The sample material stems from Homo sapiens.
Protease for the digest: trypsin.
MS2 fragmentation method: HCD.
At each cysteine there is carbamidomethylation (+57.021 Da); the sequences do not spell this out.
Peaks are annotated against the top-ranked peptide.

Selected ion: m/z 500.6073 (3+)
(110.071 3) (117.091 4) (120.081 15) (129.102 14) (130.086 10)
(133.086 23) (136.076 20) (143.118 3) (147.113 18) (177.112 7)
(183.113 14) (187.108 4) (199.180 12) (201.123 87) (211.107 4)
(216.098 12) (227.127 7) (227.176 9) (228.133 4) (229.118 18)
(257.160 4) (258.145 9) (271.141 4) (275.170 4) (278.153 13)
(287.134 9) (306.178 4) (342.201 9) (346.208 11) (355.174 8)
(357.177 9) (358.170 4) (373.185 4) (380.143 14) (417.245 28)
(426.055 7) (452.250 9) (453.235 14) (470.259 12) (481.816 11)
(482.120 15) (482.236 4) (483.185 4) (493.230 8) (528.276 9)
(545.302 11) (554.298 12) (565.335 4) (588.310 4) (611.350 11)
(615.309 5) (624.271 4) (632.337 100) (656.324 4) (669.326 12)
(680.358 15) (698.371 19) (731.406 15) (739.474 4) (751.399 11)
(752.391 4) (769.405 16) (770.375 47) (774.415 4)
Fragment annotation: y1 +K at 147.11, y2 +Q at 275.17, y3 +A at 346.21, y4 +A at 417.25, y5 +Q at 545.30, y6 +S at 632.34, y7 +V at 731.41, b2 +QV at 228.13, b3 +E at 357.18, b4 +L at 470.26, b6 +LD at 698.37, b7 +A at 769.41, y1-H2O at 129.10, y1-NH3 at 130.09, y2-H2O at 257.16, y2-NH3 at 258.15, y5-NH3 at 528.28, y6-NH3 at 615.31, b2-NH3 at 211.11, b4-H2O at 452.25, b4-NH3 at 453.24, b5-H2O at 565.34, b6-H2O at 680.36, b7-H2O at 751.40, b7-NH3 at 752.39, int(VS) at 187.11, int(LL-CO) at 199.18, int(VE-CO) at 201.12, int(SQ) at 216.10, int(LL) at 227.18, int(VE) at 229.12, int(QAA) at 271.14, int(SQA) at 287.13, int(VEL) at 342.20, int(SQAA) at 358.17
Interpretation: QVELLDAVSQAAQK
Estimated probability: 99%
Could also be: none close
Modified residues: none; Molecular formula: C64H110N18O23; Monoisotopic mass: 1498.7991 Da; Cleavages seen: 11 of 13; Protein's organism: Homo sapiens; Observed mass: 1498.800 Da; Order not shown by the fragments: Q1-V2, L5-D6